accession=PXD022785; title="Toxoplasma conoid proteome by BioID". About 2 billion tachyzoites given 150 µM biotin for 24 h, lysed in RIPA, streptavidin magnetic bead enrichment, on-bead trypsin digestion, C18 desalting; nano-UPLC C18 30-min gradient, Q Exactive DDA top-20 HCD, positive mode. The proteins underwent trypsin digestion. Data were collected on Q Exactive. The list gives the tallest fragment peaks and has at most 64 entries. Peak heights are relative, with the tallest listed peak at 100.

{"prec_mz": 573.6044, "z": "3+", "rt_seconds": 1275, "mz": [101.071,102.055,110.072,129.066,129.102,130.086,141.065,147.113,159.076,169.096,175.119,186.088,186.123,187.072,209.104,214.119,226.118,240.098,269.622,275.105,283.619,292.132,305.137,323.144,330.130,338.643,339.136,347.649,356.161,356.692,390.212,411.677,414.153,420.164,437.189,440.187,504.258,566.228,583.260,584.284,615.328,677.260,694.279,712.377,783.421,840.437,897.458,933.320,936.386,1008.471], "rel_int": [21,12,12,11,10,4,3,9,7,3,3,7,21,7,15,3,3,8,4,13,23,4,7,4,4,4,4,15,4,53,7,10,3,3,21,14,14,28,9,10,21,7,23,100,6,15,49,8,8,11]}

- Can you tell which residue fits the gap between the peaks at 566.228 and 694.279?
  With a residue mass of 128.059, glutamine (Q) matches the gap of 128.051.

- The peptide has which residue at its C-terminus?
  Residue: lysine (K).

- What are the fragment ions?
  * 101.071 = imm Q
* 102.055 = imm E
* 110.072 = imm H
* 129.066 = internal GA
* 129.102 = y1-H2O
* 130.086 = y1-NH3
* 147.113 = y1
* 169.096 = internal AP
* 186.088 = internal AN
* 209.104 = b2
* 226.118 = internal PQ
* 275.105 = b5-NH3++
* 283.619 = b5++
* 305.137 = b3-H2O
* 323.144 = b3
* 338.643 = b6-H2O++
* 339.136 = b6-NH3++
* 347.649 = b6++
* 356.692 = y6++
* 390.212 = y3
* 411.677 = b7++
* 420.164 = b4-NH3
* 437.189 = b4
* 440.187 = b8++
* 566.228 = b5
* 615.328 = y5
* 677.260 = b6-NH3
* 694.279 = b6
* 712.377 = y6
* 783.421 = y7
* 840.437 = y8
* 897.458 = y9
* 936.386 = b9

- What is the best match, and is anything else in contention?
    HANNEQQGGAPPQGWK | firm

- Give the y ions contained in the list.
  y1, y3, y5, y6, y7, y8 and y9.

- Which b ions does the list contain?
  b2, b3, b4, b5, b6, b7, b8 and b9.

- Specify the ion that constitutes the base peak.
  Peak at m/z 712.377, assigned y6: the last 6 residues (PPQGWK), charge 1+.

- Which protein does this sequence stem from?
  glutamate--tRNA ligase (TGVEG_263870, V4YUG0), residues 197 to 212 (other genes whose proteins hold it: 1).